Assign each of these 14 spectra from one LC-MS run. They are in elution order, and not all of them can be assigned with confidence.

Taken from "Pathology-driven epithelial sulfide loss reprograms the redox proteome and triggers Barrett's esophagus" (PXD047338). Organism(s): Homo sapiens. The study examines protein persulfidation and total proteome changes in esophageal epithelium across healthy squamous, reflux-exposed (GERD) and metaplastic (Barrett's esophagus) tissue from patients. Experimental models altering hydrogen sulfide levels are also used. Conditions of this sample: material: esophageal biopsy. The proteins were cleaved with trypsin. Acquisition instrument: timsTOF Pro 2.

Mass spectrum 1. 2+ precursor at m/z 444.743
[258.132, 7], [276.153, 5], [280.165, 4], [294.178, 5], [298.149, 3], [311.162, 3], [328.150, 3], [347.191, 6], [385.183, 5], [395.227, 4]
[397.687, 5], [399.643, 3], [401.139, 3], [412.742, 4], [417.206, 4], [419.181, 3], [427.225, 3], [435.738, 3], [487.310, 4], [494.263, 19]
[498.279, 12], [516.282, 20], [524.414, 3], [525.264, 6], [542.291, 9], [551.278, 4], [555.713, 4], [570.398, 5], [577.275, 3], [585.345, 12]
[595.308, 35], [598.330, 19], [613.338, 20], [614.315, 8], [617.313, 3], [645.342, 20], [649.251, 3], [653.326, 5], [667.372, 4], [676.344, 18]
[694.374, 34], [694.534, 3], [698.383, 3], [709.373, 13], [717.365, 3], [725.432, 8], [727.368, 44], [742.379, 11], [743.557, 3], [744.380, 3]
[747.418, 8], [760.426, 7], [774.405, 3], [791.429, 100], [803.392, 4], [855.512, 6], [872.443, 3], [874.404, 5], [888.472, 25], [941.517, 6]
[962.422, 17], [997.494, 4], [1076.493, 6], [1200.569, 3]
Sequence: PPVTFAEK
Assignment confidence: confident, 99%
Theoretical neutral mass: 887.4753 Da | Organism: Homo sapiens | Measured neutral mass: 887.471 Da
Labelled peaks: y2 +EK (276.15), y3 +A (347.19), y4 +F (494.26), y5 +T (595.31), y6 +V (694.37), y7 +P (791.43), b3 +PPV (294.18), b4 +T (395.23), b5 +F (542.29), b6 +A (613.34), b7 +E (742.38), y7-17 (774.41), precursor-18(2+) (435.74), int. PVTFA (516.28)

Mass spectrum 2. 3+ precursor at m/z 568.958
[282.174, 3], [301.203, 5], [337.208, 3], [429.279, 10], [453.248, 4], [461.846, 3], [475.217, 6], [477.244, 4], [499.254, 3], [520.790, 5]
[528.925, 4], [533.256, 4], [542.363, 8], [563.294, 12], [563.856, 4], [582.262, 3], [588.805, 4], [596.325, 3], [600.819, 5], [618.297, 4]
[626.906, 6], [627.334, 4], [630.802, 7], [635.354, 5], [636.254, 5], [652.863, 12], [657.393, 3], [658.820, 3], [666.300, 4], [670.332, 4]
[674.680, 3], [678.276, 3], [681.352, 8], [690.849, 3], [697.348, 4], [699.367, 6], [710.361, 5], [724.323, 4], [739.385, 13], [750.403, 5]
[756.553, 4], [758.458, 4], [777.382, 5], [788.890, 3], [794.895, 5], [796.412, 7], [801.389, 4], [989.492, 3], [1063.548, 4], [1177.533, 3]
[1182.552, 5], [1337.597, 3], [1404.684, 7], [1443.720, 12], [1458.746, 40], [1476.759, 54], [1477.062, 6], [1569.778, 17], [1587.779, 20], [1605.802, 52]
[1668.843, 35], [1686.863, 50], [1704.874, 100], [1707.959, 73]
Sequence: VEGDLKGPEVDIKGPK, carrying an aluminium ion in place of three protons (+23.958 Da) at an undetermined site
Assignment confidence: tentative, 45%
Competing matches: VEGDLKGPEVDLKGPK with an aluminium ion in place of three protons (+23.958 Da); the site is not settled (tentative, 45%)
Measured neutral mass: 1703.852 Da
Labelled peaks, taking the likeliest candidate: y4 (429.28), y5 +I (542.36), y6 +D (657.39), y10 (1063.55), y11(2+) +K (596.33), y12(2+) +L (652.86), y13(2+) +D (710.36), y14 +G (1476.76), y15 +E (1605.80), b7 (699.37), b8 +P (796.41), b9(2+) +E[+23.9581] (475.22), b11(2+) +VD (582.26), b13 +IK (1404.68), y9-17 (989.49), y14-18 (1458.75), y15-18 (1587.78), y15-17(2+) (794.90), b7-18 (681.35), b14-18 (1443.72), precursor-17(3+) (563.29), precursor (1704.87)

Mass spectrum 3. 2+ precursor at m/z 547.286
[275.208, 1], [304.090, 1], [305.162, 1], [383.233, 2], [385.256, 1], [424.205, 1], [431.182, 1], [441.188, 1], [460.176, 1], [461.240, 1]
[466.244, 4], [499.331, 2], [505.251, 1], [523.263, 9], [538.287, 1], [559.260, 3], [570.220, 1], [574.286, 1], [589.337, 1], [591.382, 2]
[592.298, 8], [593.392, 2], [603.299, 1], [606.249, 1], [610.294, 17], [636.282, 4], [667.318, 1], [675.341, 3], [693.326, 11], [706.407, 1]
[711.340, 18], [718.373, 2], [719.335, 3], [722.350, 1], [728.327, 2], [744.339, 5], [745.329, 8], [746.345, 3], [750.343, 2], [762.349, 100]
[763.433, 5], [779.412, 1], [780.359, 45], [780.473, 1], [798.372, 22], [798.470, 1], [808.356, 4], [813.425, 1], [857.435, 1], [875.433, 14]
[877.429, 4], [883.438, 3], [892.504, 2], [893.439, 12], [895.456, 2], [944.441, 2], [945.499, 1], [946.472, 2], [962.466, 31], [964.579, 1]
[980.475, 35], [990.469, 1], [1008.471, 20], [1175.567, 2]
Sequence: ISIS[-18.0106]TSGGSFR
Assignment confidence: fairly confident, 85%
Theoretical neutral mass: 1092.5564 Da | Organism: Homo sapiens | Measured neutral mass: 1092.557 Da
Labelled peaks: y4 (466.24), y5 +G (523.26), y6 +S (610.29), y7 +T (711.34), y8 +S[-18.0106] (780.36), y9 +I (893.44), y10 +S (980.48), b4 (383.23), y2-17 (305.16), y5-18 (505.25), y7-18 (693.33), y8-18 (762.35), y9-18 (875.43), y10-18 (962.47), precursor-18(2+) (538.29)

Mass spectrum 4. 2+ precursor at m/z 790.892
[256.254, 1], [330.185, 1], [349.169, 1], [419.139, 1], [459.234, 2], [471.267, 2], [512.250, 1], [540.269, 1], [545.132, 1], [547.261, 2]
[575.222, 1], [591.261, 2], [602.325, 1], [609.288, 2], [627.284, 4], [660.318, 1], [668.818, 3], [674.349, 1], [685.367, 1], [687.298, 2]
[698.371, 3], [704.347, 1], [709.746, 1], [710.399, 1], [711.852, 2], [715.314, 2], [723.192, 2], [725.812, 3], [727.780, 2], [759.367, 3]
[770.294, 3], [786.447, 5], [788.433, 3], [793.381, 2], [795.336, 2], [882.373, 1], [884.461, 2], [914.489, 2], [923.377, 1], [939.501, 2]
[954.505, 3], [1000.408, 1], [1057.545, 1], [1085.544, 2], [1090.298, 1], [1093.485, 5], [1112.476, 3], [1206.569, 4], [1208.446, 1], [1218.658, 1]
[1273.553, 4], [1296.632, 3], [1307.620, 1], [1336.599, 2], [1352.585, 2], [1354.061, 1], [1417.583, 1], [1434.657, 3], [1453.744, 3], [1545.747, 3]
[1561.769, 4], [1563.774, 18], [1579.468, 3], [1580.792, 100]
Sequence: VRALEEANADLEVK, carrying an aluminium ion in place of three protons (+23.958 Da) at an undetermined site
Assignment confidence: tentative, 40%
Measured neutral mass: 1579.769 Da
Labelled peaks: y5 (627.28), b6 (698.37), b9 +ANA (954.51), b10 +D[+23.9581] (1093.49), b11 +L (1206.57), b13 +EV (1434.66), y5-18 (609.29), y7-17 (795.34), y12-18 (1307.62)

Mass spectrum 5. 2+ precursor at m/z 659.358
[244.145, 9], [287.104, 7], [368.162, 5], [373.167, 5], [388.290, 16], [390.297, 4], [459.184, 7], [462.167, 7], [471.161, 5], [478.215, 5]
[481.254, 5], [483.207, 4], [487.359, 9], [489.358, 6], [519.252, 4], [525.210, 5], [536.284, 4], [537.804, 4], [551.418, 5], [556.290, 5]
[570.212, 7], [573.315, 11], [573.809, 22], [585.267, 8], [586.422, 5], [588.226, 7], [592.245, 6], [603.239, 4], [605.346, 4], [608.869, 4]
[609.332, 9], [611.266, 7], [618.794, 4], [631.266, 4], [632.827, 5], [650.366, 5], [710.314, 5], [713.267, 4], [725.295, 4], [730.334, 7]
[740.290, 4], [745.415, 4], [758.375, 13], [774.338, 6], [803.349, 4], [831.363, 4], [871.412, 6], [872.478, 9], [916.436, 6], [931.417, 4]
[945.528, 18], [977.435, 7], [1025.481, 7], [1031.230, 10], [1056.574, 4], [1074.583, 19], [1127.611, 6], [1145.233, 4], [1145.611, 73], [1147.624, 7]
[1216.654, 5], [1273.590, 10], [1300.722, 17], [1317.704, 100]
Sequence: TAAEN[-17.0265]DFVVLKK
Assignment confidence: leaning, 70%
Measured neutral mass: 1316.701 Da
Labelled peaks: y3 +LKK (388.29), y4 +V (487.36), y5 +V (586.42), y8 +N[-17.0265]DF (945.53), y9 +E (1074.58), y9(2+) (537.80), y10 +A (1145.61), y10(2+) (573.32), y11 +A (1216.65), b4 (373.17), b8 (831.36), y9-18 (1056.57), y10-18 (1127.61), b10-18 (1025.48), precursor (1317.70), int. N[-17.0265]DFV (459.18)

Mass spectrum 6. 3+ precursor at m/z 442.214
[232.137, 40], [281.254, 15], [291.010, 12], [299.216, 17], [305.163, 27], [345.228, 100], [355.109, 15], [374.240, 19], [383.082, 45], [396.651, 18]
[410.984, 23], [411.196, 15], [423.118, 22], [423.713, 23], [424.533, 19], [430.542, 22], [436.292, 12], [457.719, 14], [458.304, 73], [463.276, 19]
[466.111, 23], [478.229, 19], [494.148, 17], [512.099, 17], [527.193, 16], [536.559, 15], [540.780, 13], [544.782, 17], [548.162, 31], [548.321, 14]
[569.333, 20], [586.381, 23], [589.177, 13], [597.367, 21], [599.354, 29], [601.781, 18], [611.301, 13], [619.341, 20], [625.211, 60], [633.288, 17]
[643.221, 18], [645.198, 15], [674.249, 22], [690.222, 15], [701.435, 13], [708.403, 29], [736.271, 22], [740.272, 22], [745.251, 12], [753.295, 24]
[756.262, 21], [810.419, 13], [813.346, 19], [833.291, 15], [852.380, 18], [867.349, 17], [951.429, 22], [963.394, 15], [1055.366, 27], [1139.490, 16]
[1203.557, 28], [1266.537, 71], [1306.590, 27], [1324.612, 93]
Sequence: NDEELNKLLGR + an aluminium ion in place of three protons (+23.958 Da) (site open)
Assignment confidence: fairly confident, 90%
Measured neutral mass: 1323.620 Da
Labelled peaks: y3 +LGR (345.23), b3 +ND[+23.9581]E (383.08), b5 +EL (625.21), b7 +NK (867.35), y8-17(2+) (463.28)

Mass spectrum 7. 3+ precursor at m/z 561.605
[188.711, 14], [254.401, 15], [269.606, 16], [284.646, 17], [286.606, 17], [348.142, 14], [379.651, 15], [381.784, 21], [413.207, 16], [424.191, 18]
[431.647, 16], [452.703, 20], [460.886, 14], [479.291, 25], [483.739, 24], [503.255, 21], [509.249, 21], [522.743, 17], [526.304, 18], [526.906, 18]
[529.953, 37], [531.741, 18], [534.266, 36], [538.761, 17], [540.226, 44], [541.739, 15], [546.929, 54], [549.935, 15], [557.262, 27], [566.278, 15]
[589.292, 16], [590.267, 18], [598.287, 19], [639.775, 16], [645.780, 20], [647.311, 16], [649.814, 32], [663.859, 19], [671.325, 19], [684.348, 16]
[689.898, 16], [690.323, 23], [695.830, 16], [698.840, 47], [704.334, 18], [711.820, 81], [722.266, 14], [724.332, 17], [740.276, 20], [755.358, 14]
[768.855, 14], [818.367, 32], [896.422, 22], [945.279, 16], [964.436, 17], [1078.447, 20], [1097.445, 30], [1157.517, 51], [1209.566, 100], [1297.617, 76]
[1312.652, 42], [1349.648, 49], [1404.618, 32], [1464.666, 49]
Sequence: unassigned
Measured neutral mass: 1681.793 Da

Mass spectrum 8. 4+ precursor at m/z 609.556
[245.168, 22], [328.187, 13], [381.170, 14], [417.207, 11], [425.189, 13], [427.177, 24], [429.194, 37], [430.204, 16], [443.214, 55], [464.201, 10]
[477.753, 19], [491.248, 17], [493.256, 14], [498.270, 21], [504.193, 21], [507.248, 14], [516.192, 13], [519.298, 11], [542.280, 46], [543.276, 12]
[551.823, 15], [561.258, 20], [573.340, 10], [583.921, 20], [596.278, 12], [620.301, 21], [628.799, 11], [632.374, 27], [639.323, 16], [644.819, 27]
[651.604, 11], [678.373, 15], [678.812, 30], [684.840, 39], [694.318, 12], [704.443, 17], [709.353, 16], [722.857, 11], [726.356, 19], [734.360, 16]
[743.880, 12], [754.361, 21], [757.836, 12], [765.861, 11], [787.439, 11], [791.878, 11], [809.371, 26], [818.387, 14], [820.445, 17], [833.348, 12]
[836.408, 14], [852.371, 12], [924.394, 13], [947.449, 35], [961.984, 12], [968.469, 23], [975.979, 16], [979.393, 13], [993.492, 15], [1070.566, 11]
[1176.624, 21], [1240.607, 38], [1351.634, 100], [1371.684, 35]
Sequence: VDIDVPDVDVQGPDW[+15.9949]HLKM[+15.9949]PK
Assignment confidence: tentative, 55%
Competing matches: VDIDVPDVDVQGP[+15.9949]DWHLKM[+15.9949]PK (doubtful, 10%); VDIDVPDVDVQGPDWH[+15.9949]LKM[+15.9949]PK (doubtful, 5%)
Measured neutral mass: 2434.195 Da
Labelled peaks, taking the likeliest candidate: y4 (519.30), y5 +L (632.37), y10 (1240.61), y11(2+) +Q (684.84), y12(2+) +V (734.36), y13(2+) +D (791.88), y16(2+) +PDV (947.45), b3 +VDI (328.19), b4 +D (443.21), b5 +V (542.28), b6 +P (639.32), b7 +D (754.36), b9 +VD (968.47), y7-17(2+) (477.75), y11-17 (1351.63), int. DVDV (429.19)

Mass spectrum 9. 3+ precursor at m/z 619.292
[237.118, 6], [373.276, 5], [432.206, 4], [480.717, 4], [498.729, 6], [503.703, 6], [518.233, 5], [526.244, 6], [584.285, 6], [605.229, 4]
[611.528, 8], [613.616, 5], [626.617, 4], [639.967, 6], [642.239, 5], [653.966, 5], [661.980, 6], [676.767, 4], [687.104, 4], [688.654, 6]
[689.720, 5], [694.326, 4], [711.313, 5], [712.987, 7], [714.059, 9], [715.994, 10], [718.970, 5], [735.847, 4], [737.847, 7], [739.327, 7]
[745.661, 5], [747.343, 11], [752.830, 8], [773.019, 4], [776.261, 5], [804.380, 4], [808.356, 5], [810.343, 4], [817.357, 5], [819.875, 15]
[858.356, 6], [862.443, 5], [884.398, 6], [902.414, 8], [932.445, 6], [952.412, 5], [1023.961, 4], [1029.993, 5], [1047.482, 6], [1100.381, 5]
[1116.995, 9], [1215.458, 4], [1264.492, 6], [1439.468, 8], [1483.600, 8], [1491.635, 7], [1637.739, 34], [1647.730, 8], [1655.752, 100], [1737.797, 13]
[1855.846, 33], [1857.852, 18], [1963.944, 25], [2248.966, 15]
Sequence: no peptide assigned
Measured neutral mass: 1854.854 Da

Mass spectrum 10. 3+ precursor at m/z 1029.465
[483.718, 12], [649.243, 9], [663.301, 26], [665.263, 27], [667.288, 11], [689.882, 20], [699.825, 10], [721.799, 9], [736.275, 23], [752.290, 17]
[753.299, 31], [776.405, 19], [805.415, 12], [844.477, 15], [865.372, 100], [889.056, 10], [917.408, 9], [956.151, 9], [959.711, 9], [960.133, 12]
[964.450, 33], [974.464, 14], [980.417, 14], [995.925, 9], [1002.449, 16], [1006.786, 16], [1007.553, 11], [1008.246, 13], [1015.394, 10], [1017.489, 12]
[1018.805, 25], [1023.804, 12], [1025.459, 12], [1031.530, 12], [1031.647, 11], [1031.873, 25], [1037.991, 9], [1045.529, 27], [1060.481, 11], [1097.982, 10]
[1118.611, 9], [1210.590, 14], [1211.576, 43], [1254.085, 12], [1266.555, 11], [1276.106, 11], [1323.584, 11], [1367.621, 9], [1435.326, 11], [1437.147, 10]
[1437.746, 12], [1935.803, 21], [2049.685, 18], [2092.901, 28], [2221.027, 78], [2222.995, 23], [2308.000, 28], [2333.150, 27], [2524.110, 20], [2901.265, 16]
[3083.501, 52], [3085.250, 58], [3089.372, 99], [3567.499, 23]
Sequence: TLYDAELSQM[+15.9949]QSHISDTSVVLSM[+15.9949]DNNR
Assignment confidence: doubtful, 25%
Measured neutral mass: 3085.373 Da
Labelled peaks: y5 (665.26), y6 +S (752.29), y7 +L (865.37), y8 +V (964.45), b22(2+) (1211.58), y9-18 (1045.53), b23-18(2+) (1276.11), precursor-17(3+) (1023.80)

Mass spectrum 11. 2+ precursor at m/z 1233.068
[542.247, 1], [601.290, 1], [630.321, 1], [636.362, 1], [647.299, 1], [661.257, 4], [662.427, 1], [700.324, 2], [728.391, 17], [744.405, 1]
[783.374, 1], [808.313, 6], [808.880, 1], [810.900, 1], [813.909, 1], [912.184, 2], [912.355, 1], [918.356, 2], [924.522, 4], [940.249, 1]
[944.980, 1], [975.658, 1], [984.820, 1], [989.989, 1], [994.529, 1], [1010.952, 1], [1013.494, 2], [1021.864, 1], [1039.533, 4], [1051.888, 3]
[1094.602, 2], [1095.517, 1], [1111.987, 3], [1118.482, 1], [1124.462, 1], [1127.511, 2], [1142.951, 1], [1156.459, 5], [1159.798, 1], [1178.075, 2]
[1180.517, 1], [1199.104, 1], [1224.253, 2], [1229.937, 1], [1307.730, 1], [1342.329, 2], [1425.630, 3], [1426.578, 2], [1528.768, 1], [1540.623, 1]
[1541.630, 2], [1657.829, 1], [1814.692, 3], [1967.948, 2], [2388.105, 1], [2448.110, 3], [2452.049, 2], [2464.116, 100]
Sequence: IEGSDKVPVDPATYGQFYGGDSY
Assignment confidence: fairly confident, 85%
Theoretical neutral mass: 2464.1071 Da | Organism: Bos taurus | Measured neutral mass: 2464.121 Da
Labelled peaks: y6 (661.26), y7 +F (808.31), y10 +YGQ (1156.46), y14 (1540.62), y21(2+) (1111.99), b6 (630.32), b16 (1657.83), b18 +FY (1967.95), y8-18 (918.36), y14 13C (1541.63)

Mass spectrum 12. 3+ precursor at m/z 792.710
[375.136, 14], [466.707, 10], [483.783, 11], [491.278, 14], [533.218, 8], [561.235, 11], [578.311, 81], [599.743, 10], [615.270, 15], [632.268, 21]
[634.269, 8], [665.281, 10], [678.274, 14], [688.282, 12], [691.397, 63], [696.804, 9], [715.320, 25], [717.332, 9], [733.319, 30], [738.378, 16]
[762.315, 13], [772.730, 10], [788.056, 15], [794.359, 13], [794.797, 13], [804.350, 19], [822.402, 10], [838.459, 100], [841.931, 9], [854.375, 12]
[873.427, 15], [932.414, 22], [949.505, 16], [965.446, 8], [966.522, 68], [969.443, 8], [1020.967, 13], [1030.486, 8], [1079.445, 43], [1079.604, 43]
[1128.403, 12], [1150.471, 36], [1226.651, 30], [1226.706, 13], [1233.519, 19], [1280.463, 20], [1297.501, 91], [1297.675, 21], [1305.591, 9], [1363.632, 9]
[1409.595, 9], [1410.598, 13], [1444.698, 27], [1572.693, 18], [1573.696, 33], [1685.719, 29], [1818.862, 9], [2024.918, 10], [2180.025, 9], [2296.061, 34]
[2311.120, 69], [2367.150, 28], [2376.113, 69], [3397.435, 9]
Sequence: VAM[+15.9949]QDATAQMAM[+31.9898]LQFISSGLSK
Assignment confidence: tentative, 55%
Competing matches: VAM[+15.9949]QDATAQM[+31.9898]AMLQFISSGLSK (doubtful, 35%)
Organism: Homo sapiens | Measured neutral mass: 2375.108 Da
Labelled peaks, taking the likeliest candidate: y5 (491.28), y6 +S (578.31), y7 +I (691.40), y8 +F (838.46), y9 +Q (966.52), y10 +L (1079.60), y13 +MAM[+31.9898] (1444.70), y15(2+) +AQ (822.40), b5 (561.24), b6 +A (632.27), b7 +T (733.32), b8 +A (804.35), b9 +Q (932.41), b12 +MAM[+31.9898] (1297.50), b13 +L (1410.60), b15 +QF (1685.72), y9-17 (949.51), y19-18(2+) (1020.97), b12-64 (1233.52), b12-17 (1280.46), precursor (2376.11)

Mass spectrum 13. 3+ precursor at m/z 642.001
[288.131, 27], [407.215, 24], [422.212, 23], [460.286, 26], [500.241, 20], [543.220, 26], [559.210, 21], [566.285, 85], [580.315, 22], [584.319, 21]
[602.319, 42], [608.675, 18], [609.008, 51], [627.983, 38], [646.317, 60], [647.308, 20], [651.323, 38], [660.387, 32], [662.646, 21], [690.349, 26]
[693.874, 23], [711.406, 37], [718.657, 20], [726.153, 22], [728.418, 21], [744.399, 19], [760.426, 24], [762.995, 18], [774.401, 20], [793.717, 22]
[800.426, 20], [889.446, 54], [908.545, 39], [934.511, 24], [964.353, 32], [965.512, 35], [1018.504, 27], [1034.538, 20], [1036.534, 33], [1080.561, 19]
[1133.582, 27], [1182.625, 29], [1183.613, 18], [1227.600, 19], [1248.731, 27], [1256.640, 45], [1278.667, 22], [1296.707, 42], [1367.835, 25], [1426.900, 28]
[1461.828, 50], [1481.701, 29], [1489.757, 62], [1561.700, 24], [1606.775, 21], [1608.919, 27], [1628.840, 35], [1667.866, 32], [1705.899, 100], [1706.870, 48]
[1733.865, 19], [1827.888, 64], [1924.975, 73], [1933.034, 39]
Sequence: FASFID[-18.0106]KVQFLEQQNK
Assignment confidence: doubtful, 20%
Competing matches: FAS[-18.0106]FIDKVQFLEQQNK (doubtful, 10%)
Measured neutral mass: 1922.981 Da
Labelled peaks, taking the likeliest candidate: y5 (646.32), y8 +QFL (1034.54), y9 +V (1133.58), y14 (1705.90), b11 (1278.67), b15(2+) (889.45), y4-17 (500.24), b3-18 (288.13)

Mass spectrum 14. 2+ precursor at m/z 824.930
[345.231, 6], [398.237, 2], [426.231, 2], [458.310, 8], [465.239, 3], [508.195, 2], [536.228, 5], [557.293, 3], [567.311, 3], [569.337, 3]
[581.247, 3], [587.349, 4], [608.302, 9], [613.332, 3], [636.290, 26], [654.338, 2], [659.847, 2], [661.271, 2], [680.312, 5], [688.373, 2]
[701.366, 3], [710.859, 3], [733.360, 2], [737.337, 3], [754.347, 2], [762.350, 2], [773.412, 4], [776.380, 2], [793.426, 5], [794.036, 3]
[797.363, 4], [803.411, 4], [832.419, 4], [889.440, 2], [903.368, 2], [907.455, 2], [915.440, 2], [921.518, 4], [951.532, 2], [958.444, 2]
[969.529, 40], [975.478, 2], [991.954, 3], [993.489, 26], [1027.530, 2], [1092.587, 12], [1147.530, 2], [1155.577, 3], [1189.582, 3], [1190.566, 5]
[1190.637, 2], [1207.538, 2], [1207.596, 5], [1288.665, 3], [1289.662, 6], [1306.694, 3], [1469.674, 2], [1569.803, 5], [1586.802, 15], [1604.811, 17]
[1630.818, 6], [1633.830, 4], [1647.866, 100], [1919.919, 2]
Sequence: TGAIVDVPVGEELLGR with an aluminium ion in place of three protons (+23.958 Da); the site is not settled
Assignment confidence: tentative, 40%
Measured neutral mass: 1647.845 Da
Labelled peaks: y3 +LGR (345.23), y4 +L (458.31), y5 +E (587.35), y7 +GE (773.41), y9 +PV (969.53), y11 +D[+23.9581]V (1207.60), b6 (581.25), b7 +V (680.31), y5-18 (569.34), y9-18 (951.53), y11-18 (1189.58), y11-17 (1190.57), y12-18 (1288.67), y13-18(2+) (701.37), b10-18 (915.44)